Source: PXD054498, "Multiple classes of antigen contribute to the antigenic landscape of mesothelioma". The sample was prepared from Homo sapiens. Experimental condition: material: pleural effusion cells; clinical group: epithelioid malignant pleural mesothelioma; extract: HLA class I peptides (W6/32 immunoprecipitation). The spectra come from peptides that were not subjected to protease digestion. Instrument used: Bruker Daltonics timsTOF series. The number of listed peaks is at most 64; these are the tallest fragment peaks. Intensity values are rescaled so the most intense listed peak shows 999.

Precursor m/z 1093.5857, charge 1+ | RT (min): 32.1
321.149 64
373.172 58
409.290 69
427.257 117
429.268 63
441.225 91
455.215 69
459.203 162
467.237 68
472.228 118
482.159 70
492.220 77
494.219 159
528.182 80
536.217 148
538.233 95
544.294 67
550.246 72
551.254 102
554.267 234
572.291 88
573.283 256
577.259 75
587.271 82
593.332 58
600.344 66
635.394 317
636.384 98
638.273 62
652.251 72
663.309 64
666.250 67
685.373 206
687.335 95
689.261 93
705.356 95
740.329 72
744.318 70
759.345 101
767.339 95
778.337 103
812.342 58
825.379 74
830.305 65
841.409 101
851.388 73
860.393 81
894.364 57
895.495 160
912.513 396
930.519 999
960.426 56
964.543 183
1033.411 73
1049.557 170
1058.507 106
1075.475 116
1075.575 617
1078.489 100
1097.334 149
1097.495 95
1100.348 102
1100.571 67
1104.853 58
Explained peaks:
m/z 964.543: y8
m/z 459.203: b4
m/z 572.291: b5 +L
m/z 685.373: b6 +L
m/z 912.513: b8 +AR
m/z 895.495: b8-NH3
m/z 544.294: a5
m/z 1075.575: precursor-H2O
m/z 427.257: int ELLA
Best match: EVTELLARY
Match confidence: firm, 99%
Chemical formula: C49H80N12O16
Theoretical neutral mass: 1092.5815 Da
Precursor mass error: -2.8 ppm
Explained intensity: 24%
Bond coverage: 5 of 8
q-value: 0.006
From protein: DNA-directed RNA polymerases I, II, and III subunit RPABC1 (POLR2E, P19388)
Position in protein: 155-163
Taxon: Homo sapiens
Neutral mass: 1092.578 Da
Order not shown by the fragments: V2-E4, A7-R8